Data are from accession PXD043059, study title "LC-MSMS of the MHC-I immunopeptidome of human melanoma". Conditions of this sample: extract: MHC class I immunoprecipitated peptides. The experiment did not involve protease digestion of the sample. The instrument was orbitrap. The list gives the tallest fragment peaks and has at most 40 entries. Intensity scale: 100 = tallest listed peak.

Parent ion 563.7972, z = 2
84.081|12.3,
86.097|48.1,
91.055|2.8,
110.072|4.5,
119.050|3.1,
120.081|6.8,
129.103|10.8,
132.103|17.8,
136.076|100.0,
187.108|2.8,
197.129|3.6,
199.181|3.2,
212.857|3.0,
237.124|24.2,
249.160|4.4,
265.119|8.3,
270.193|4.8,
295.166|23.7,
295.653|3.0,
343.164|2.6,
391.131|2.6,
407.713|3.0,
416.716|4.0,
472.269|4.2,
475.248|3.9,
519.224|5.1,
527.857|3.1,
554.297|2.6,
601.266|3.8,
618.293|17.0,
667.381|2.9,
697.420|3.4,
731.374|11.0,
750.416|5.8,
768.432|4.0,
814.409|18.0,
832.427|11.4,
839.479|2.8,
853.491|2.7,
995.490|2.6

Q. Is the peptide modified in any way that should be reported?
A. The answer is yes: oxidation on M2.

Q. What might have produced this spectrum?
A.
1) KM[Oxidation]NEVLTYI [0.99]

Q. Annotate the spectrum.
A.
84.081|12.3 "Imm-K-NH3",
86.097|48.1 "Imm-L/I",
91.055|2.8 "unknown",
110.072|4.5 "unknown",
119.050|3.1 "unknown",
120.081|6.8 "unknown",
129.103|10.8 "unknown",
132.103|17.8 "y1+",
136.076|100.0 "Imm-Y",
187.108|2.8 "unknown",
197.129|3.6 "unknown",
199.181|3.2 "unknown",
212.857|3.0 "unknown",
237.124|24.2 "int TY-CO",
249.160|4.4 "unknown",
265.119|8.3 "int TY",
270.193|4.8 "unknown",
295.166|23.7 "y2+",
295.653|3.0 "unknown",
343.164|2.6 "int NEV",
391.131|2.6 "int M[Oxidation]NE",
407.713|3.0 "b7-H2O++",
416.716|4.0 "b7++",
472.269|4.2 "unknown",
475.248|3.9 "unknown",
519.224|5.1 "b4+",
527.857|3.1 "unknown",
554.297|2.6 "b5-CH4SO+",
601.266|3.8 "b5-NH3+",
618.293|17.0 "b5+",
667.381|2.9 "b6-CH4SO+",
697.420|3.4 "unknown",
731.374|11.0 "b6+",
750.416|5.8 "unknown",
768.432|4.0 "b7-CH4SO+",
814.409|18.0 "b7-H2O+",
832.427|11.4 "b7+",
839.479|2.8 "unknown",
853.491|2.7 "unknown",
995.490|2.6 "b8+"

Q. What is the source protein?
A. ATP-binding cassette sub-family C member 5 (ABCC5, O15440), residues 357 to 365.

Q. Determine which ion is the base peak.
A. The peak at m/z 136.076 is assigned to Imm-Y, which represents the immonium ion of tyrosine.